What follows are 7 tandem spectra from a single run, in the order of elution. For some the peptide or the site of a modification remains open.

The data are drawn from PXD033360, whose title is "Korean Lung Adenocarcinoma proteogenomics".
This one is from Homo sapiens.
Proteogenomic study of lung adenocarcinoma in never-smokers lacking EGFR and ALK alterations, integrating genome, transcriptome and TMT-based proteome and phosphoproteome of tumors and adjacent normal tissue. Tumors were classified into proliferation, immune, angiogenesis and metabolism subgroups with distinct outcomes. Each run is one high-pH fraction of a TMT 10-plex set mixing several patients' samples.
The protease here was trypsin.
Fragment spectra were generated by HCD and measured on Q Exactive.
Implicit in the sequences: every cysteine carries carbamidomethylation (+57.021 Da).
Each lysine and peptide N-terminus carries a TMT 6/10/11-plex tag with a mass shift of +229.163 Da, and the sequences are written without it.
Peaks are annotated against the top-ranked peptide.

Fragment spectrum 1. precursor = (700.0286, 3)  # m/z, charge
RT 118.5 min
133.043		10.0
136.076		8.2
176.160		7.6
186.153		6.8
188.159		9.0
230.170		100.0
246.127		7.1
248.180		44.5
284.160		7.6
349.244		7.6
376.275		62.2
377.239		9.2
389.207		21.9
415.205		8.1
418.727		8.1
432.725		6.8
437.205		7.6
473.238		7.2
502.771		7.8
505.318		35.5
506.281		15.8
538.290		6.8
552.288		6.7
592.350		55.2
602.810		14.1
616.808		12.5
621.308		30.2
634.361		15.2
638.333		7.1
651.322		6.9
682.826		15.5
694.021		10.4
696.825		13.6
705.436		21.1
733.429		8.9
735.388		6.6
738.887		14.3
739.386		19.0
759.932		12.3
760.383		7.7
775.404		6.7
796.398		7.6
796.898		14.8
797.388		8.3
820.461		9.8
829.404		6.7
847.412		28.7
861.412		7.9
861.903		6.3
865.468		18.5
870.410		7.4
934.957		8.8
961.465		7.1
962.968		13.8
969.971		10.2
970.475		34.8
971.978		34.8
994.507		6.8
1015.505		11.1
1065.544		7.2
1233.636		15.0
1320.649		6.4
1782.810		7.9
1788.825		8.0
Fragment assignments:
376.275 y1 +K
505.318 y2 +E
592.350 y3 +S
705.436 y4 +L
865.468 y5 +C
994.507 y6 +E
1065.544 y7 +A
1233.636 y9 +PA
738.887 y11^2+ +RS
796.398 y12^2+ +D
377.239 b1 +F
506.281 b2 +E
621.308 b3 +D
389.207 b4^2+ +R
432.725 b5^2+ +S
552.288 b8^2+ +PAA
616.808 b9^2+ +E
696.825 b10^2+ +C
861.412 b13^2+ +LSE
760.383 b4-NH3
847.412 b5-NH3
1015.505 b7-NH3
349.244 a1
694.021 prec-NH3^3+
133.043 C(cam) immonium
230.170 intact tag
739.386 y11^2+ isotope
796.898 y12^2+ isotope
Matches:
* FEDRSPAAECLSEK as its M+1 isotope (99%)
PTMs: only the fixed ones | Protein match: Heat shock protein 75 kDa, mitochondrial (TRAP1, Q12931) | Measured neutral mass: 2097.064 Da (M+1 peak) | Order not fixed by the main ion series: P6-A7

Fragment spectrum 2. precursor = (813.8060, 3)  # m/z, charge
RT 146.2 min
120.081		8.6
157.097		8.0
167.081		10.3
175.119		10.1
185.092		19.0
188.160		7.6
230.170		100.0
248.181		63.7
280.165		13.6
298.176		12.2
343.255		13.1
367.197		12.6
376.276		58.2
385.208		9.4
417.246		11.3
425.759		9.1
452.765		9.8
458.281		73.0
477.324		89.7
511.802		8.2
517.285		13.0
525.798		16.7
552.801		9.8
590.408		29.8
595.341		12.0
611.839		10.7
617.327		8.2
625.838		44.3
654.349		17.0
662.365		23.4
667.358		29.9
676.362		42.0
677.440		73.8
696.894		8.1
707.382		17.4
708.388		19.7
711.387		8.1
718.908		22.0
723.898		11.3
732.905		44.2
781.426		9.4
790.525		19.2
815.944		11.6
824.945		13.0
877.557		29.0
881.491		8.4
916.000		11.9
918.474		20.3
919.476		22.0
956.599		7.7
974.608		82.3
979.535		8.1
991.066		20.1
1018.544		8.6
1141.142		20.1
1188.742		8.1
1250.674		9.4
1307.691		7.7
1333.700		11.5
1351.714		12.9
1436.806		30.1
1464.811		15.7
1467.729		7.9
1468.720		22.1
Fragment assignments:
376.276 y1 +K
477.324 y2 +T
590.408 y3 +I
677.440 y4 +S
790.525 y5 +L
877.557 y6 +S
974.608 y7 +P
1188.742 y9 +TL
991.066 y16^2+
343.255 b1 +L
458.281 b2 +D
595.341 b3 +H
298.176 b3^2+
425.759 b5^2+ +VR
525.798 b7^2+ +AE
1250.674 b9 +AE
625.838 b9^2+
1351.714 b10 +T
676.362 b10^2+
1464.811 b11 +L
732.905 b11^2+
781.426 b12^2+ +P
824.945 b13^2+ +S
881.491 b14^2+ +L
956.599 y7-H2O
417.246 b5-NH3^2+
452.765 b6-NH3^2+
517.285 b7-NH3^2+
552.801 b8-NH3^2+
617.327 b9-NH3^2+
1333.700 b10-H2O
667.358 b10-H2O^2+
723.898 b11-H2O^2+
815.944 b13-H2O^2+
916.000 b15-H2O^2+
1436.806 a11
157.097 int PS-CO
167.081 int PS-H2O
185.092 int PS
385.208 int PSLS
230.170 intact tag
Matches:
* LDHVRAEAETLPSLSITK as its M+1 isotope (99%)
PTMs: only the fixed ones | Protein match: Bifunctional 3'-phosphoadenosine 5'-phosphosulfate synthase 2 (PAPSS2, O95340) | Measured neutral mass: 2438.396 Da (M+1 peak) | Order not fixed by the main ion series: V4-R5, A6-E7, A8-E9

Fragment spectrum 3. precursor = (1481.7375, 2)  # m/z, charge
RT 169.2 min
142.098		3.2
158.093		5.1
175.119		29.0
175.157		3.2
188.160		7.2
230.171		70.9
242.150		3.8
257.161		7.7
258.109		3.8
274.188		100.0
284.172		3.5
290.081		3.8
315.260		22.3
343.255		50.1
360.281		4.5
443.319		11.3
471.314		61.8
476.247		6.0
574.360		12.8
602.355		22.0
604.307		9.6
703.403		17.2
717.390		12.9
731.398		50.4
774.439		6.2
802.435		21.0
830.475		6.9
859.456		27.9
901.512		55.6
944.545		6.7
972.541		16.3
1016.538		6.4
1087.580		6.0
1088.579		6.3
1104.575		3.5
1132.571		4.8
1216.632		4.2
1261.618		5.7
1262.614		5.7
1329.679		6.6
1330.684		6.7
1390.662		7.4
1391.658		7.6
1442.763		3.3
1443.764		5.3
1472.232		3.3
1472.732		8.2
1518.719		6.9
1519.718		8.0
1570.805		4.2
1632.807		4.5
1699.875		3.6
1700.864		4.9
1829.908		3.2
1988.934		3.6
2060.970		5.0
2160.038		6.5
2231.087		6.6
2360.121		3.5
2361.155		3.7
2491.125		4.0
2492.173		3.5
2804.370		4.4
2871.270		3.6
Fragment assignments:
175.119 y1 +R
274.188 y2 +V
476.247 y4 +SD
604.307 y5 +Q
717.390 y6 +L
830.475 y7 +L
901.512 y8 +A
1016.538 y9 +D
1087.580 y10 +A
1329.679 y12 +NQ
1442.763 y13 +L
1699.875 y15 +EQ
1988.934 y17 +CE
343.255 b1 +L
471.314 b2 +Q
602.355 b3 +M
731.398 b4 +E
802.435 b5 +A
859.456 b6 +G
972.541 b7 +L
1132.571 b8 +C
1261.618 b9 +E
1390.662 b10 +E
1518.719 b11 +Q
158.093 y1-NH3
257.161 y2-NH3
315.260 a1
443.319 a2
574.360 a3
703.403 a4
774.439 a5
944.545 a7
1104.575 a8
1472.232 prec-NH3^2+
242.150 int QL
258.109 int EQ
290.081 int CE
230.171 intact tag
1088.579 y10 isotope
1262.614 b9 isotope
1330.684 y12 isotope
1391.658 b10 isotope
1443.764 y13 isotope
1472.732 prec-NH3^2+ isotope
1519.718 b11 isotope
1700.864 y15 isotope
Matches:
* LQMEAGLCEEQLNQADALLQSDVR as its M+2 isotope (50%)
* LQMEAGLCEEQ[Deamidated]LNQADALLQSDVR as its M+1 isotope (35%)
* LQMEAGLCEEQLNQ[Deamidated]ADALLQSDVR as its M+1 isotope (15%)
Protein match: Plectin (PLEC, Q15149) | Measured neutral mass: 2961.460 Da (M+2 peak)

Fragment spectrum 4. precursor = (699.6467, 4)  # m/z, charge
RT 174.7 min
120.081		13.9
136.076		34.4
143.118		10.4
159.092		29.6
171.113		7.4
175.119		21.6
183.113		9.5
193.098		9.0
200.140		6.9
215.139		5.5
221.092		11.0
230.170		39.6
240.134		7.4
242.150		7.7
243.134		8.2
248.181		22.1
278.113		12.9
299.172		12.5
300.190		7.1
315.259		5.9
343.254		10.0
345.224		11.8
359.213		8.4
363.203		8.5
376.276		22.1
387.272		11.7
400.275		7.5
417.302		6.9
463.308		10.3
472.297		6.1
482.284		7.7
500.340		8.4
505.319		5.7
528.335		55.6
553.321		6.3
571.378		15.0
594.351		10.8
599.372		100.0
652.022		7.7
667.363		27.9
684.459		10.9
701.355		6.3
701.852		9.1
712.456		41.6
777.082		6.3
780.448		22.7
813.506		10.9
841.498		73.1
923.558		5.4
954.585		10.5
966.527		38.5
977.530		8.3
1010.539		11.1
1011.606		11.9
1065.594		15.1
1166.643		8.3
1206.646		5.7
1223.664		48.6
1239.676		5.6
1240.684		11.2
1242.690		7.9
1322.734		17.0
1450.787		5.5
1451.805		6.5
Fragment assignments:
175.119 y1 +R
345.224 y3 +GL
482.284 y4 +H
553.321 y5 +A
667.363 y6 +N
780.448 y7 +I
966.527 y8 +W
1065.594 y9 +V
1166.643 y10 +T
1223.664 y11 +G
1322.734 y12 +V
1450.787 y13 +Q
977.530 y18^2+
652.022 y18^3+
343.254 b1 +L
400.275 b2 +G
528.335 b3 +Q
599.372 b4 +A
712.456 b5 +L
841.498 b6 +E
954.585 b7 +L
1011.606 b8 +G
1206.646 y11-NH3
315.259 a1
500.340 a3
571.378 a4
684.459 a5
813.506 a6
143.118 int LG-CO
171.113 int LG
193.098 int GY-CO
215.139 int LE-CO
221.092 int GY
242.150 int LQ
243.134 int LE
278.113 int GYG
299.172 int GLQ
136.076 Y immonium
159.092 W immonium
230.170 intact tag
Matches:
* LGQALELGYGLQVGTVWINAHGLR as its M+1 isotope (99%)
PTMs: only the fixed ones | Protein match: Aldehyde dehydrogenase family 16 member A1 (ALDH16A1, Q8IZ83) | Measured neutral mass: 2794.558 Da (M+1 peak) | Order not fixed by the main ion series: Y9-L11, G22-L23

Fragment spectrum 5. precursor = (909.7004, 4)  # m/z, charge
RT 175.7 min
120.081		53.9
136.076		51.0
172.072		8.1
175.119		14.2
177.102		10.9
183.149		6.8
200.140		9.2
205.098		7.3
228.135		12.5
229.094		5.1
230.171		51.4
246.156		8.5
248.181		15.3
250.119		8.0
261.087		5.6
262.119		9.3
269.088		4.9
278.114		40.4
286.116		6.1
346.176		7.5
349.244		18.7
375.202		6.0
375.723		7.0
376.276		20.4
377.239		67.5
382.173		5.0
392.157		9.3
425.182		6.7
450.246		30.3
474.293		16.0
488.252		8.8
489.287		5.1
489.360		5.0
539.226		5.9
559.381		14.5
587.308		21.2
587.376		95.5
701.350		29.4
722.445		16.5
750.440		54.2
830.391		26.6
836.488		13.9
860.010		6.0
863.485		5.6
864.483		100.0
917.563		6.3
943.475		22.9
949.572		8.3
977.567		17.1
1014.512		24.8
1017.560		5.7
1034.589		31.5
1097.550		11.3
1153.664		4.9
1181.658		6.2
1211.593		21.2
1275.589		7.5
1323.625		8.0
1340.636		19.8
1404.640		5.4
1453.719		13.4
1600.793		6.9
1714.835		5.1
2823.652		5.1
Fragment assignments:
175.119 y1 +R
246.156 y2 +A
450.246 y4 +GF
587.308 y5 +H
701.350 y6 +N
830.391 y7 +E
943.475 y8 +L
1014.512 y9 +A
1275.589 y11 +NM[Oxidation]
1404.640 y12 +E
377.239 b1 +F
474.293 b2 +P
587.376 b3 +L
750.440 b4 +Y
864.483 b5 +N
977.567 b6 +L
1034.589 b7 +G
1181.658 b8 +F
1097.550 y10-CH4SO
1211.593 y11-CH4SO
1340.636 y12-CH4SO
1453.719 y13-CH4SO
1600.793 y14-CH4SO
1714.835 y15-CH4SO
1017.560 b7-NH3
349.244 a1
559.381 a3
722.445 a4
836.488 a5
949.572 a6
1153.664 a8
172.072 int GN
177.102 int GF-CO
200.140 int NL-CO
205.098 int GF
228.135 int NL
229.094 int NN
250.119 int YN-CO
262.119 int NF
278.114 int YN
286.116 int GNN
375.202 int NFL
392.157 int NYN
425.182 int YNF
488.252 int PLYN
539.226 int NYNF
120.081 F immonium
136.076 Y immonium
230.171 intact tag
Matches:
* FPLYNLGFGNNLNYNFLENM[Oxidation]ALENHGFAR as its M+1 isotope (95%)
PTMs: oxidation on M20 | Protein match: Inter-alpha-trypsin inhibitor heavy chain H3 (ITIH3, Q06033) | Measured neutral mass: 3634.772 Da (M+1 peak) | Order not fixed by the main ion series: G9-L17, N19-M20, G26-F27

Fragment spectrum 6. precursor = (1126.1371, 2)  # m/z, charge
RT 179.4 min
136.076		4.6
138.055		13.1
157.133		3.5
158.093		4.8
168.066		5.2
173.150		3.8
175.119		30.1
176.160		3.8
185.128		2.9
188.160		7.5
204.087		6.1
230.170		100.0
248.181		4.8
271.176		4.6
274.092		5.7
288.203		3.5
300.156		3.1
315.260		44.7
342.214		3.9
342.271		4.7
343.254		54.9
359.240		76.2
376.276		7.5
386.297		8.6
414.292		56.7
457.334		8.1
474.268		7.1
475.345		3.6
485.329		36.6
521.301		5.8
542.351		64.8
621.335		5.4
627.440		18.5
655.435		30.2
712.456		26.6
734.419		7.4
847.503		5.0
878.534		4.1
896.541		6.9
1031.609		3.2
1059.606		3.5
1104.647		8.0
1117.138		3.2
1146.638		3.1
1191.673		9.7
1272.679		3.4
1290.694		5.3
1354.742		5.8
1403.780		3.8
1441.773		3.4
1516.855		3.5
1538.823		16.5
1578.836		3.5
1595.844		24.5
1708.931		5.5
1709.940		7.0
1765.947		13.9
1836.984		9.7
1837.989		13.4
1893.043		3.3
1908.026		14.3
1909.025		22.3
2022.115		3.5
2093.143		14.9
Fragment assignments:
175.119 y1 +R
288.203 y2 +L
359.240 y3 +A
474.268 y4 +D
621.335 y5 +F
734.419 y6 +L
847.503 y7 +L
1104.647 y10 +GSL
1191.673 y11 +S
1354.742 y12 +Y
1441.773 y13 +S
1538.823 y14 +P
1595.844 y15 +G
1708.931 y16 +L
1765.947 y17 +G
1836.984 y18 +A
1908.026 y19 +A
343.254 b1 +I
414.292 b2 +A
485.329 b3 +A
542.351 b4 +G
655.435 b5 +L
712.456 b6 +G
896.541 b8 +PS
1059.606 b9 +Y
1146.638 b10 +S
1290.694 b12 +GS
1403.780 b13 +L
1516.855 b14 +L
158.093 y1-NH3
271.176 y2-NH3
342.214 y3-NH3
878.534 b8-H2O
1272.679 b12-H2O
315.260 a1
386.297 a2
457.334 a3
627.440 a5
1031.609 a9
157.133 int AL-CO
185.128 int AL
300.156 int DAL
136.076 Y immonium
230.170 intact tag
1709.940 y16 isotope
1837.989 y18 isotope
1909.025 y19 isotope
Matches:
* IAAGLGPSYSGSLLLFDALR as its M+1 isotope (99%)
PTMs: only the fixed ones | Protein match: Adenylyltransferase and sulfurtransferase MOCS3 (MOCS3, O95396) | Measured neutral mass: 2250.260 Da (M+1 peak) | Order not fixed by the main ion series: G11-S12

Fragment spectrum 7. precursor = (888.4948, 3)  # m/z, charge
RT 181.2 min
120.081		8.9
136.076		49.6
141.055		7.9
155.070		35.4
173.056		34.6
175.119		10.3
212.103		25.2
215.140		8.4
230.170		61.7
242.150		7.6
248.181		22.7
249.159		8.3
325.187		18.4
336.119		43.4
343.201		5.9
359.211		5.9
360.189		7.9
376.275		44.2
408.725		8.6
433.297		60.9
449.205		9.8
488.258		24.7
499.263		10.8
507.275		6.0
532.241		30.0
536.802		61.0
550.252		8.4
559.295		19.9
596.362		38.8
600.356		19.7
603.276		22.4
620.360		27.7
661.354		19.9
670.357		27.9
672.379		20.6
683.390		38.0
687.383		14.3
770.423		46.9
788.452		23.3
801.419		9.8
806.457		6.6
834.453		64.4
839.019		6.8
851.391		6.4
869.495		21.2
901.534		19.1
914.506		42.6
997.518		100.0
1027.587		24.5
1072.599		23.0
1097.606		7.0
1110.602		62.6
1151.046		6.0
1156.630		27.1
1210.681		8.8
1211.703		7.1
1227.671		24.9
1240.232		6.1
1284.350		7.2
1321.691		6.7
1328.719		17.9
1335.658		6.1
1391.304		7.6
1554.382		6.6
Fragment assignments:
376.275 y1 +K
433.297 y2 +G
596.362 y3 +Y
683.390 y4 +S
770.423 y5 +S
869.495 y6 +V
1097.606 y8 +DI
1210.681 y9 +L
600.356 b3 +QLE
687.383 b4 +S
834.453 b5 +F
997.518 b6 +Y
1110.602 b7 +I
670.357 b4-NH3
1321.691 b9-H2O
806.457 a5
215.140 int TL
242.150 int IQ
120.081 F immonium
136.076 Y immonium
230.170 intact tag
Matches:
* QLESFYIQTLLDIVSSYGK as its M+1 isotope (99%)
PTMs: only the fixed ones | Protein match: Beta-hexosaminidase subunit alpha (HEXA, P06865) | Measured neutral mass: 2662.463 Da (M+1 peak) | Order not fixed by the main ion series: Q1-E3, Q8-L10, D12-I13